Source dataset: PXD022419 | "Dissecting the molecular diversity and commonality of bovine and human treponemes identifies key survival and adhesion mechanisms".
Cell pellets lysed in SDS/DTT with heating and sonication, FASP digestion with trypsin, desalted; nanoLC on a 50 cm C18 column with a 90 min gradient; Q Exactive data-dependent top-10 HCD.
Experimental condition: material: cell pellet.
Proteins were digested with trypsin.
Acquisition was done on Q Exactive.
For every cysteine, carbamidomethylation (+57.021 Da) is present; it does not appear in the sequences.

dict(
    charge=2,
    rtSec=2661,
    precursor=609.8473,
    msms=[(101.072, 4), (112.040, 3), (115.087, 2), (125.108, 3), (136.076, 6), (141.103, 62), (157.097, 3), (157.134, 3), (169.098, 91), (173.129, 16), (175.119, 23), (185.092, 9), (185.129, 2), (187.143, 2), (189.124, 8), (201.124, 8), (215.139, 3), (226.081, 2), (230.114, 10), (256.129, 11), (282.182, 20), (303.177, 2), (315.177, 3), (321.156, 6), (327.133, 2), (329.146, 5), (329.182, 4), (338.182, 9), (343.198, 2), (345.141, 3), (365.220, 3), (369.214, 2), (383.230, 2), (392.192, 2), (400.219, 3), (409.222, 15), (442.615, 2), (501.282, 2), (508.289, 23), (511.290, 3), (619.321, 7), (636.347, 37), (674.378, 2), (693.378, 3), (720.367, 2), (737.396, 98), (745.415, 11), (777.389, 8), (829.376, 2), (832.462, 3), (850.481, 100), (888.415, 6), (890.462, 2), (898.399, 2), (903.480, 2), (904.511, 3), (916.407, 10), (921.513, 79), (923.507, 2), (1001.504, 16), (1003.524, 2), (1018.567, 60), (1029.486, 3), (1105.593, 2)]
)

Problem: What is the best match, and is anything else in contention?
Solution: LSPALTQVAYR (confidence 99%)

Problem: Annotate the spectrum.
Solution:
101.072  imm. Q
136.076  imm. Y
141.103  PA-CO internal
157.097  SP-CO internal
157.134  AL-CO internal
169.098  PA internal
173.129  a2+
175.119  y1+
185.092  SP internal
185.129  AL internal
187.143  LT-CO internal
201.124  b2+
215.139  LT internal
230.114  TQ internal
256.129  SPA internal
282.182  PAL internal
321.156  y2-NH3+
329.182  TQV internal
338.182  y2+
343.198  LTQ internal
369.214  b4+
383.230  PALT internal
392.192  y3-NH3+
400.219  TQVA internal
409.222  y3+
508.289  y4+
511.290  PALTQ internal
619.321  y5-NH3+
636.347  y5+
720.367  y6-NH3+
737.396  y6+
832.462  y7-H2O+
850.481  y7+
921.513  y8+
1018.567  y9+
1105.593  y10+

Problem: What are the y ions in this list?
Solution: y1, y2, y3, y4, y5, y6, y7, y8, y9 and y10.